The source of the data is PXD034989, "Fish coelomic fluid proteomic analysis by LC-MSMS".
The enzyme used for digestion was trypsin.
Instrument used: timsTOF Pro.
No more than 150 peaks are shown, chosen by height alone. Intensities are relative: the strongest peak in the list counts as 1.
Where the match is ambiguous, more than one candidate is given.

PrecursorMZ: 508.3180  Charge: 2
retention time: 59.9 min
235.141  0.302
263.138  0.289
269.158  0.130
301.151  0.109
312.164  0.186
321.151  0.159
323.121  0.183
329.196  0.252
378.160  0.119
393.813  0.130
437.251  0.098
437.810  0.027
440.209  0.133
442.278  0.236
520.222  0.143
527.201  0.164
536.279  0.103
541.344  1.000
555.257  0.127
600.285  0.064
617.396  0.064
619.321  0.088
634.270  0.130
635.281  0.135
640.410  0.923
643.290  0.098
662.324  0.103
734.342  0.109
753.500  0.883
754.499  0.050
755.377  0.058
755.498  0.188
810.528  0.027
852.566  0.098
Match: YVIVVIPGR
Reliability: 99%
Molecular formula: C49H82N12O11
Calculated monoisotopic mass: 1014.6226 Da
Error: -1.1 ppm
Matched intensity: 61%
Precursor neutral mass: 1014.621 Da
Residues the ladder does not order: P7-R9
Peak labels: 235.141 is a2; 263.138 is b2; 312.164 is y3-NH3; 329.196 is y3; 442.278 is y4; 541.344 is y5; 640.410 is y6; 753.500 is y7; 754.499 is y7 13C; 852.566 is y8